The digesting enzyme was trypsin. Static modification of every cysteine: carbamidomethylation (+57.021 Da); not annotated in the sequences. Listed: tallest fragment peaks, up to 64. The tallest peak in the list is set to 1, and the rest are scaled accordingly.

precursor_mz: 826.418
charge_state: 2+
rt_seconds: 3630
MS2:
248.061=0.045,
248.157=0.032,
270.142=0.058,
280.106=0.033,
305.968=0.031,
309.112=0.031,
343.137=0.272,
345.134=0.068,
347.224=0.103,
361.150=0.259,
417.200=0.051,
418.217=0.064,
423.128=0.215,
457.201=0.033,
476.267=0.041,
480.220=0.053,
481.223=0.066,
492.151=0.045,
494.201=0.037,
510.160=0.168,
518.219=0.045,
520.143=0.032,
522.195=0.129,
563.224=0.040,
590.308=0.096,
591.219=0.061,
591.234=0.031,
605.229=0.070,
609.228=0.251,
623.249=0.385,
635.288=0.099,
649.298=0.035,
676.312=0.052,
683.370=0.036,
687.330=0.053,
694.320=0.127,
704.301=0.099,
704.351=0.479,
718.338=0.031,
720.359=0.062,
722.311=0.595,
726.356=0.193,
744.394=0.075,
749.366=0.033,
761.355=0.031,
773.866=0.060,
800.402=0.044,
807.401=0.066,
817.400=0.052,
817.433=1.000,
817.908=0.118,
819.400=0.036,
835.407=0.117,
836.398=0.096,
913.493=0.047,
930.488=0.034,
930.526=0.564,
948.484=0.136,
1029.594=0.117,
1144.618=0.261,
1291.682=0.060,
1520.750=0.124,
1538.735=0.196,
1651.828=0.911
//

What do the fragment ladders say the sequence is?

In neutral form, the 2+ precursor at m/z 826.418 has a mass of 1650.821 Da.

From a start of water plus a proton (19.018), the y ions read from the C-terminal end:
y2 248.157: +229.139 = possibly K + T
y3 347.224: +99.067 = V
y4 476.267: +129.043 = E
y5 590.308: +114.041 = N
y6 704.351: +114.043 = N
y7 817.433: +113.082 = L/I
y8 930.526: +113.093 = L/I
y9 1029.594: +99.068 = V
y10 1144.618: +115.024 = D
y11 1291.682: +147.064 = F
y13 1538.735: +247.053 = possibly C(+57.02) + S
The gap from the last y ion to the whole peptide (MH+) is 113.09, which corresponds to L/I

b-ion series, N-terminus onward, starting at 1.007 (a proton):
b ion 361.150: +360.143 = an unresolved gap
b ion 623.249: +262.099 = possibly D + F, or M + M
b ion 722.311: +99.062 = V
b ion 835.407: +113.096 = L/I
b ion 948.484: +113.077 = L/I

So far the sequence reads L<gap 247.053>FDVLLNNEV<gap 229.139>, with masses in place of the unread parts. Read L as L or I.

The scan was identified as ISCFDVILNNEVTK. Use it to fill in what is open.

247.053 Da is SC[+57.0215], whose residues add up to 247.063.
229.139 Da is TK, whose residues add up to 229.143.
The whole peptide comes to 1650.829 Da, against 1650.821 measured.

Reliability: near certain
Annotation: 248.157 y2+; 343.137 b3-H2O+; 347.224 y3+; 361.150 b3+; 423.128 int. CFD; 457.201 int. NNEV; 476.267 y4+; 510.160 int. SCFD; 522.195 int. CFDV; 590.308 y5+; 605.229 b5-H2O+; 623.249 b5+; 687.330 y6-NH3+; 694.320 a6+; 704.301 b6-H2O+; 704.351 y6+; 722.311 b6+; 726.356 y12++; 761.355 y13-NH3++; 800.402 y7-NH3+; 807.401 a7+; 817.400 b7-H2O+; 817.433 y7+; 817.908 parent-NH3++; 835.407 b7+; 913.493 y8-NH3+; 930.526 y8+; 948.484 b8+; 1029.594 y9+; 1144.618 y10+; 1291.682 y11+; 1520.750 y13-H2O+; 1538.735 y13+; 1651.828 parent+